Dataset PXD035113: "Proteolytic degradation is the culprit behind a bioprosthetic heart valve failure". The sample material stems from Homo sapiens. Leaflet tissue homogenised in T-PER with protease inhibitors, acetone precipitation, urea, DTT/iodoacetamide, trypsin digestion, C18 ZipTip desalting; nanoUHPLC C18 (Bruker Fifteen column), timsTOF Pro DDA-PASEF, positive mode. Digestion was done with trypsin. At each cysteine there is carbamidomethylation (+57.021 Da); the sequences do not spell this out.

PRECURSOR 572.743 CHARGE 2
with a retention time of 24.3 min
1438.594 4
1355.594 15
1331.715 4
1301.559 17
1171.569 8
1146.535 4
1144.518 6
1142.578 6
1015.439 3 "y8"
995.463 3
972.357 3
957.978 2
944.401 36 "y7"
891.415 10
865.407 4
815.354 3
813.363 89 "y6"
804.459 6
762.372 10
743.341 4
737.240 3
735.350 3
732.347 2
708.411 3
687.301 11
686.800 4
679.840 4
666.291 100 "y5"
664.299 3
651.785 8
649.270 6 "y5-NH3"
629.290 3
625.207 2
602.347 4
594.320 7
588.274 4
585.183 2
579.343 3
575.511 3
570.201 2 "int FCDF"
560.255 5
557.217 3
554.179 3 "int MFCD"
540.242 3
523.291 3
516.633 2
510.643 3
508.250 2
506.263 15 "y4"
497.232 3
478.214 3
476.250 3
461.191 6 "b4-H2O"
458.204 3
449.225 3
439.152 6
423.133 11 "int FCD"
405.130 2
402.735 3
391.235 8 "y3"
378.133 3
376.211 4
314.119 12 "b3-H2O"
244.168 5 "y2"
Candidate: EAMFCDFPK [firm, 99%]
PTMs: only the fixed ones | Chemical formula: C51H73N11O15S2 | Monoisotopic mass: 1143.4729 Da | From protein: Complement factor H-related protein 2 (CFHR2, P36980) | Taxon: Homo sapiens | Observed mass: 1143.471 Da | Peptide ends: one end was not made by the enzyme | Stretches of unproven order: P8-K9